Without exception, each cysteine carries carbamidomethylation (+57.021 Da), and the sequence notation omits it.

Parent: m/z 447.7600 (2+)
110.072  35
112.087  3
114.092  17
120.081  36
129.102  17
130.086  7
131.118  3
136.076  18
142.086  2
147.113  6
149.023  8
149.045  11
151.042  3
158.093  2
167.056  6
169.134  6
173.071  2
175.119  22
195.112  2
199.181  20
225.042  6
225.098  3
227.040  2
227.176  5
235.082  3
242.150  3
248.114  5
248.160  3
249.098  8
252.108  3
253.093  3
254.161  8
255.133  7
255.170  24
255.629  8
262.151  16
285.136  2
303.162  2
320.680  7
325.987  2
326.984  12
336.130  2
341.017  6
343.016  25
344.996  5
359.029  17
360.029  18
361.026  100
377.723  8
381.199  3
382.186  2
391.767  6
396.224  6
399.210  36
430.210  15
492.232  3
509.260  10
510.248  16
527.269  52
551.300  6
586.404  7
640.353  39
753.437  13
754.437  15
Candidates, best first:
* (ac)-VLLQHSR [high, 99%]
Formula: C39H67N13O11 | Calculated mass: 893.5083 Da | Mass error: -3.2 ppm | Intensity explained: 39% | Protein's organism: Homo sapiens | Precursor neutral mass: 893.505 Da | Order not shown by the fragments: none
Annotation:
175.119,y1
262.151,y2
399.210,y3
527.269,y4
640.353,y5
320.680,y5++
753.437,y6
142.086,b1
255.170,b2
158.093,y1-NH3
381.199,y3-H2O
382.186,y3-NH3
509.260,y4-H2O
255.133,y4-H2O++
114.092,a1
227.176,a2
225.098,internal-HS
242.150,internal-LQ
110.072,imm(H)
112.087,imm(R-NH3)

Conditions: The biological material was derived from Homo sapiens. The enzyme used for digestion was trypsin. The data were collected using HCD fragmentation.